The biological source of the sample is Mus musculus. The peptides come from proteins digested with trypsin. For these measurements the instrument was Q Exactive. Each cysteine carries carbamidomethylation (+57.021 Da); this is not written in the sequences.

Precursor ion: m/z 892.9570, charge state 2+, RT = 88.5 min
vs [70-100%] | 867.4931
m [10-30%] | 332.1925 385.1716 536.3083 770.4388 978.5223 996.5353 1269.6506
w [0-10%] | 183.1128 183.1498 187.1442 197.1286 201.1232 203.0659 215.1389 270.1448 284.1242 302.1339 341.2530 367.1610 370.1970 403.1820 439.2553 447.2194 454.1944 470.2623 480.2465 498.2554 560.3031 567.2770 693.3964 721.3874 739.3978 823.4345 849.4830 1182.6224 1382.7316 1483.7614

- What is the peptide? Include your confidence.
  DSVTLSWEPPLIDGGAK
Match probability: 99%

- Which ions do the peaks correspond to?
  332.19  y4
447.22  y5
560.30  y6
770.44  y8
867.49  y9
996.54  y10
1182.62  y11
1269.65  y12
1382.73  y13
203.07  b2
302.13  b3
403.18  b4
201.12  y2-NH3
849.48  y9-H2O
978.52  y10-H2O
284.12  b3-H2O
385.17  b4-H2O
498.26  b5-H2O
187.14  int. TL-CO
197.13  int. TL-H2O
215.14  int. TL
439.26  int. PLID
536.31  int. PPLID

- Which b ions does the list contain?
  b2, b3 and b4.

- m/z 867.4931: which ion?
  The ion at m/z 867.4931 is y9, corresponding to the last 9 residues (PPLIDGGAK), charge 1+.